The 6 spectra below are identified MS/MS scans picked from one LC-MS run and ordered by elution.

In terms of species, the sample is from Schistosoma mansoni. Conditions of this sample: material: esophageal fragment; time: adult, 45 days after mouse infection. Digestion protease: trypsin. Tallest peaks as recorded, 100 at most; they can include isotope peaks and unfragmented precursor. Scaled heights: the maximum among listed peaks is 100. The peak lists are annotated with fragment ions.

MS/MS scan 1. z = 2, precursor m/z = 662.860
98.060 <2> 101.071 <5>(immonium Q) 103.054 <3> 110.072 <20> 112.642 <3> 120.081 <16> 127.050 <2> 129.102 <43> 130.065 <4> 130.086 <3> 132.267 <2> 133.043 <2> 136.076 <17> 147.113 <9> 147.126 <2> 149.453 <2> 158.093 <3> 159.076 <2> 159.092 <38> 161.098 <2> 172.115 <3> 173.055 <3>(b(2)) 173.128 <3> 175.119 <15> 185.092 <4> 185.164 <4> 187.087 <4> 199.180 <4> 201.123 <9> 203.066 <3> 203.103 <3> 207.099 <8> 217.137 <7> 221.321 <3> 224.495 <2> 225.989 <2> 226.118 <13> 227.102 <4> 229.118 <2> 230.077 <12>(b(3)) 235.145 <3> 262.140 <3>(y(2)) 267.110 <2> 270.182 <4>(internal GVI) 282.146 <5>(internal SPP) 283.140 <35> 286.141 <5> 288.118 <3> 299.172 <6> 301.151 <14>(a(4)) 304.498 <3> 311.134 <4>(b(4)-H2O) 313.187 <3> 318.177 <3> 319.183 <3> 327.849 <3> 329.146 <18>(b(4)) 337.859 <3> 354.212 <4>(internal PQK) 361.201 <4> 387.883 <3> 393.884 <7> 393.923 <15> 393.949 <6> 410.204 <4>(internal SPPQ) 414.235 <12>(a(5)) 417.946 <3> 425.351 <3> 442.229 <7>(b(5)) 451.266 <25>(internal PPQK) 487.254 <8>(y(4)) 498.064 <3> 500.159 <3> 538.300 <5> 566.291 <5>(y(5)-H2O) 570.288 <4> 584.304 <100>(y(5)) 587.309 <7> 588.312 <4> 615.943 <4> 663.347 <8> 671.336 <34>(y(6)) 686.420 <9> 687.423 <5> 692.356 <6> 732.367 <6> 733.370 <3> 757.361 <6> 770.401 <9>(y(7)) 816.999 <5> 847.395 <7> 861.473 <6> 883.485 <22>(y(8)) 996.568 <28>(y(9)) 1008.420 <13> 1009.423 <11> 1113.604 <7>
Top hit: GDGVILVSPPQKD, probability 99%
Modifications: none; Share of listed intensity explained: 39%; Bonds covered: 9 of 12; Neutral mass: 1323.705 Da

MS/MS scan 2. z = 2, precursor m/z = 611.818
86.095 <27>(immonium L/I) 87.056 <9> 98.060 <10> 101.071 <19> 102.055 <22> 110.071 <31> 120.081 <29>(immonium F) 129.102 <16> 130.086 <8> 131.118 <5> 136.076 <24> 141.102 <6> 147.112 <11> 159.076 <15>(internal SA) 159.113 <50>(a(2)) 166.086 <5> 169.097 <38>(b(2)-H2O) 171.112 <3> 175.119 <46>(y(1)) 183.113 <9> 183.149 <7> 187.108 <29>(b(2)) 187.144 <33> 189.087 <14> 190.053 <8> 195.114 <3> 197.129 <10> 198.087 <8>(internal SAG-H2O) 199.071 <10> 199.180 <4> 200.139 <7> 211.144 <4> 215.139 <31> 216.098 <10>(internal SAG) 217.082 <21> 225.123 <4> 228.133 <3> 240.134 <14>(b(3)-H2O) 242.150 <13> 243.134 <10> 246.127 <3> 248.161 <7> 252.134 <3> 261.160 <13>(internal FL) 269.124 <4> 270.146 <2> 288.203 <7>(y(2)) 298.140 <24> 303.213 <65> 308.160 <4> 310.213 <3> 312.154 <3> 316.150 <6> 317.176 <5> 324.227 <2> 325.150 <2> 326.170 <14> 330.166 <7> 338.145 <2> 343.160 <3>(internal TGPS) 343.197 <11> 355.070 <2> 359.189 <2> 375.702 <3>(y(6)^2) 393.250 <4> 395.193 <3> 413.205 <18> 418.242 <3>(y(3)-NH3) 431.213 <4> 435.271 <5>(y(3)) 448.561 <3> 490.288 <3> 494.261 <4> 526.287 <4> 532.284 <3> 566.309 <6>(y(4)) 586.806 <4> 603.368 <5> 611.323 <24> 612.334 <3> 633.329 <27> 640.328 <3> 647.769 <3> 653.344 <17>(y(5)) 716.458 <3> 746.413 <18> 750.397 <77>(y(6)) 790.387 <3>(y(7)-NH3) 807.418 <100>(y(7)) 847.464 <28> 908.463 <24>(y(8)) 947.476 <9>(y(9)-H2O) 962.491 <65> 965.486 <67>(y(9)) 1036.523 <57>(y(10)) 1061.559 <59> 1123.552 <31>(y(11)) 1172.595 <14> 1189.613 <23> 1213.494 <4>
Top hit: VSAGTGPSMFLR, probability 99%
Modifications: none; Share of listed intensity explained: 44%; Bonds covered: 11 of 11; Neutral mass: 1221.621 Da

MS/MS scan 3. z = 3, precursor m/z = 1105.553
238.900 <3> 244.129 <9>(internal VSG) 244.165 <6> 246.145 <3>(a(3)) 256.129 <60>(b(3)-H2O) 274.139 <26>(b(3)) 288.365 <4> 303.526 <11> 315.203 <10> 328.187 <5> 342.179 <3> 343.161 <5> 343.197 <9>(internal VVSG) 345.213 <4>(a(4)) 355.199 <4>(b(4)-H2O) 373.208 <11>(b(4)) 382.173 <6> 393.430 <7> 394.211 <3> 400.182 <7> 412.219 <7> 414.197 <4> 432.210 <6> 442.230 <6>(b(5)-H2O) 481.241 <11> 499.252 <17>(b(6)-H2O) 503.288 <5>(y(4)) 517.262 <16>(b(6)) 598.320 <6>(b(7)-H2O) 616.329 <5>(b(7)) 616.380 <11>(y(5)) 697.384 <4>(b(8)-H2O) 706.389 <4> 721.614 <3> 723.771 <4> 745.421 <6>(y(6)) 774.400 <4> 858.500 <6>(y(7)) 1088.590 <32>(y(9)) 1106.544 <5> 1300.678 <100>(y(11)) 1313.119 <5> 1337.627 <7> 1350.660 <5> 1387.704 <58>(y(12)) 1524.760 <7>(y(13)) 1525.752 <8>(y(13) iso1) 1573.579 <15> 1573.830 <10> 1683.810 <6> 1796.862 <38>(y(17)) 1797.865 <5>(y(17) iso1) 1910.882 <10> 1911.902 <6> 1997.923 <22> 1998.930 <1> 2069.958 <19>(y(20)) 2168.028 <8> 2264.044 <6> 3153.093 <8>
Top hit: SSVVSGVVSSSAVVASDGGGTHSPDTELELTNLR, probability 90%
Modifications: none; Share of listed intensity explained: 68%; Bonds covered: 14 of 33; Neutral mass: 3313.637 Da

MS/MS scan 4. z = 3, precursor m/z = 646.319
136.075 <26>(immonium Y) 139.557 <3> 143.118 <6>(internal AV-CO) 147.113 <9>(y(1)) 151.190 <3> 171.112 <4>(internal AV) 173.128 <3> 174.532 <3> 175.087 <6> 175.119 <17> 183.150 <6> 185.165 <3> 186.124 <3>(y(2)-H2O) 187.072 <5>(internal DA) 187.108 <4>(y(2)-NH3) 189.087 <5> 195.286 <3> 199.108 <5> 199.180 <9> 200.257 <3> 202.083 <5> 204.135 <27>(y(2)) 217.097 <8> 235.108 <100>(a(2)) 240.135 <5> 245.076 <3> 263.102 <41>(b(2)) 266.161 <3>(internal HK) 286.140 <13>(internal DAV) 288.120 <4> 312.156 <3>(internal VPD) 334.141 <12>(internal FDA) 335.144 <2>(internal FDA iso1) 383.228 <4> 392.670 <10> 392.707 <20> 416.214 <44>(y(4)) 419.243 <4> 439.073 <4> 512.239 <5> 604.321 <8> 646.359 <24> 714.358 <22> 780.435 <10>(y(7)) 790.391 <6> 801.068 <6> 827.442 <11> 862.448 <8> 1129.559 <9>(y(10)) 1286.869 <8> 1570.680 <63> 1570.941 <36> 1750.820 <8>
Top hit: DFFDAVIADYHKVPDGK, probability 90%
Modifications: none; Share of listed intensity explained: 48%; Bonds covered: 6 of 16; Neutral mass: 1935.935 Da

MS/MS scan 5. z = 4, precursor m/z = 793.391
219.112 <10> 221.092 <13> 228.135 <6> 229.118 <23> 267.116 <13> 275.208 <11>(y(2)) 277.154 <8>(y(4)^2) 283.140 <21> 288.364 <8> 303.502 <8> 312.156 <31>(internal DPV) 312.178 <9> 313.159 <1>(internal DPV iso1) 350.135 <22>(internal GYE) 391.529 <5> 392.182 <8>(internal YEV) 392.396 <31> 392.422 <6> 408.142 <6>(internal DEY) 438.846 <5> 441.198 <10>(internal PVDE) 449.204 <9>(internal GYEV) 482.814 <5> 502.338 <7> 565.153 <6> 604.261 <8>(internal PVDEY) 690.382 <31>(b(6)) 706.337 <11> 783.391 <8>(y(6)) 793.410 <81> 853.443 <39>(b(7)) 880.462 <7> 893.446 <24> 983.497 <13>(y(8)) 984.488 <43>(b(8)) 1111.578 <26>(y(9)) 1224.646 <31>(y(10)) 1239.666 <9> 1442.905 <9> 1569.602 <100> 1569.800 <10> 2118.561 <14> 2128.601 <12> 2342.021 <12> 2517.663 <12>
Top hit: KGYEVIYMIDPVDEYMLQSLTEYDKK, probability 90%
Modifications: none; Share of listed intensity explained: 39%; Bonds covered: 9 of 25; Neutral mass: 3169.535 Da

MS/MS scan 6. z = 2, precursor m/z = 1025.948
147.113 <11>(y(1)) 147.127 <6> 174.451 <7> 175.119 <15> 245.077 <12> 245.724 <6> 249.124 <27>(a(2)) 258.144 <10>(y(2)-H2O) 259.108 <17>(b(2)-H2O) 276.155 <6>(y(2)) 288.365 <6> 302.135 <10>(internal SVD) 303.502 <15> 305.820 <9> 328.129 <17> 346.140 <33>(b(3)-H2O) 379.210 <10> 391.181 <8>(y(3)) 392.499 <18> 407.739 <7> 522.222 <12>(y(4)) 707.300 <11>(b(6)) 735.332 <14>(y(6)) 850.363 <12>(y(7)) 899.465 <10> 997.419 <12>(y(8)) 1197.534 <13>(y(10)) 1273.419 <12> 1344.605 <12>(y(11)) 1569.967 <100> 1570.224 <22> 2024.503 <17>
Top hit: EFSVDEFSLFDNVMDEK, probability 99%
Modifications: none; Share of listed intensity explained: 42%; Bonds covered: 9 of 16; Neutral mass: 2049.881 Da